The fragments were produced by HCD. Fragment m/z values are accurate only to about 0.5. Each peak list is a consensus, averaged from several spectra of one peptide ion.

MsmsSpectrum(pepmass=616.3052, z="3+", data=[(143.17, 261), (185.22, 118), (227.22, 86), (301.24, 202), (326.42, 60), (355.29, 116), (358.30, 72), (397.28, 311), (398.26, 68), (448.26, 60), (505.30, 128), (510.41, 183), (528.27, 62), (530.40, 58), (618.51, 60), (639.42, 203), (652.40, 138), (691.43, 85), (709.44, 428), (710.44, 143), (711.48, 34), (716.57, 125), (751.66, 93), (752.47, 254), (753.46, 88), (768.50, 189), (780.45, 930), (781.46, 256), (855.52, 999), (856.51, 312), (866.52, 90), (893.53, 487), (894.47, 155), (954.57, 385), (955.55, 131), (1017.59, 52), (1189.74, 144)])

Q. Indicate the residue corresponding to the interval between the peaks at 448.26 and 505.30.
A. A gap of 57.04 fits glycine (G), residue mass 57.02.

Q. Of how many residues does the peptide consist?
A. Number of residues: 16.

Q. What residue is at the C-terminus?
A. K = lysine.

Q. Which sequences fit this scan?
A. HYFGFGALVSEELSYK
Estimated probability: 99%

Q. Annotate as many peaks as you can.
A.
301.24  b2
355.29  b6++
397.28  y3
398.26  y3 13C
448.26  b3
505.30  b4
510.41  y4
639.42  y5
652.40  b5
691.43  b6-H2O or y13-H2O++
709.44  b6
710.44  b6 13C
752.47  a7
768.50  y6
780.45  b7
781.46  b7 13C
855.52  y7
856.51  y7 13C
893.53  b8
894.47  b8 13C
954.57  y8
955.55  y8 13C

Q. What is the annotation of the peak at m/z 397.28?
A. m/z 397.28 is assigned as y3, that is, the last 3 residues (SYK), charge 1+.